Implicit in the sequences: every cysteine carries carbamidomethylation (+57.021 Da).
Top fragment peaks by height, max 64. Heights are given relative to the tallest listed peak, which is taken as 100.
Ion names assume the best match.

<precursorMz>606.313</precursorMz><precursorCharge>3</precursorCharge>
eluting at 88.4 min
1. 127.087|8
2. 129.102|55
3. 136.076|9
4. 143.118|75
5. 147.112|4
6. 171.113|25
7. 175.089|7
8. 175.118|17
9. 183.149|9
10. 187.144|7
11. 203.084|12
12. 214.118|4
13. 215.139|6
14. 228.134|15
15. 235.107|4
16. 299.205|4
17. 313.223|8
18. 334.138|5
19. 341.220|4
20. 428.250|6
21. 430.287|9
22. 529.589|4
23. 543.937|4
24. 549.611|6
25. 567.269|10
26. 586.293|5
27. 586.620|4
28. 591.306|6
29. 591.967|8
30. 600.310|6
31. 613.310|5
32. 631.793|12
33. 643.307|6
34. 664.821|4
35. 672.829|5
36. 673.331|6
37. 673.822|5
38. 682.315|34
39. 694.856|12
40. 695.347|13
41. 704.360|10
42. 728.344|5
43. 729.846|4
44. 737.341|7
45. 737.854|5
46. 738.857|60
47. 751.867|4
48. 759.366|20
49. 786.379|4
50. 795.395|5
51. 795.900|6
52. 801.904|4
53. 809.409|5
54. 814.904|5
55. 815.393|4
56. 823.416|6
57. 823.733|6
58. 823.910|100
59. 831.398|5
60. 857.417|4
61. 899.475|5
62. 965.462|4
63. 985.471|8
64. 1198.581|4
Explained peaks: 823.910 [y14(2+)], 143.118 [a2], 738.857 [y12(2+)], 682.315 [y11(2+)], 171.113 [b2], 175.118 [y1], 228.134 [b3], 631.793 [y10(2+)], 567.269 [y9(2+)], 430.287 [y3], 985.471 [y8-NH3], 313.223 [a4], 187.144 [internal LT-CO], 600.310 [parent-H2O(3+)], 215.139 [internal LT], 549.611 [y14(3+)], 795.900 [y13(2+) isotope], 795.395 [y13(2+)], 814.904 [y14-H2O(2+)], 815.393 [y14-NH3(2+)], 729.846 [y12-H2O(2+)], 341.220 [b4], 786.379 [y6-NH3], 857.417 [y7-NH3]
Leading candidate: AVGILTEMQAEEDRVR (99%)
Calculated mass: 1815.9149 Da; Cleavages seen: 8 of 15; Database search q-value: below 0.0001; Protein match: Bifunctional ligase/repressor BirA (birA, A0ABN3Z9T0); Location: 190-205; Residues whose order the peaks leave open: A1-V2, M8-D13, R14-V15

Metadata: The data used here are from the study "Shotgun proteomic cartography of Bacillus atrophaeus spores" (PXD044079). Sampled organism(s): Bacillus atrophaeus ATCC 9372. Conditions of this sample: strain: ATCC 9372; material: spores; extract: SDS-PAGE single band, trypsin digest. Peptides were generated by digestion with trypsin. MS/MS acquired on Q Exactive HF.